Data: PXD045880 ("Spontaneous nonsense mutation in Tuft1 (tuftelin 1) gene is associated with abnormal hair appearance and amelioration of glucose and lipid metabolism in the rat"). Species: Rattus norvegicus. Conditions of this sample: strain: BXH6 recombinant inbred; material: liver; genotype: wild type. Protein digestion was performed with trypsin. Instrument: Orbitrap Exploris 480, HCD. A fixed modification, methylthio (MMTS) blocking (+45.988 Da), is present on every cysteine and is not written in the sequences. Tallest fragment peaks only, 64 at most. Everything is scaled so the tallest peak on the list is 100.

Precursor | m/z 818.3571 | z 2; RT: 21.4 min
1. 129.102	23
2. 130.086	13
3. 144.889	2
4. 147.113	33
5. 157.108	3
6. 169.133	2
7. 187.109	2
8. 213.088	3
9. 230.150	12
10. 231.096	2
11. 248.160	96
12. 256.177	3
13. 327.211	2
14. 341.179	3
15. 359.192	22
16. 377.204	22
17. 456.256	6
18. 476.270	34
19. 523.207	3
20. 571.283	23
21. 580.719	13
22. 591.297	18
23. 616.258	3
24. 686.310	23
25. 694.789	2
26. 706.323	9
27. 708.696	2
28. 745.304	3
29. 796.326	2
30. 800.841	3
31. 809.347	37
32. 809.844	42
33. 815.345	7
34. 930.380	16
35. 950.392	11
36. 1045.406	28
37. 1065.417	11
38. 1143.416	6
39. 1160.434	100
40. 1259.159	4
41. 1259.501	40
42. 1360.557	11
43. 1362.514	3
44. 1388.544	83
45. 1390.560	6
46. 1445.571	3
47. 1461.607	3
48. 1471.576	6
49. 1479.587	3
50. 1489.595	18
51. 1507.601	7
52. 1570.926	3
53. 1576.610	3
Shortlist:
1) RVAEDDEDDDVETK - 0.99
Modifications: none
Formula: C64H102N18O32
Calculated mass: 1634.6908 Da
Mass error: +5.4 ppm
Matched intensity: 94%
Backbone bonds with an ion: 13 of 13
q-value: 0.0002
Measured neutral mass: 1634.700 Da
Fragment annotation:
129.102: y1-H2O+
130.086: y1-NH3+
147.113: y1+
213.088: int. ET-H2O
230.150: y2-H2O+
231.096: int. ET
248.160: y2+
256.177: b2+
327.211: b3+
359.192: y3-H2O+
377.204: y3+
456.256: b4+
476.270: y4+
523.207: b9++
571.283: b5+
580.719: b10++
591.297: y5+
686.310: b6+
706.323: y6+
745.304: b13++
809.347: precursor-H2O++
809.844: precursor-NH3++
815.345: b7+
930.380: b8+
950.392: y8+
1045.406: b9+
1065.417: y9+
1143.416: b10-NH3+
1160.434: b10+
1259.501: b11+
1360.557: a12+
1362.514: y12-H2O+
1388.544: b12+
1471.576: b13-H2O+
1479.587: y13+
1489.595: b13+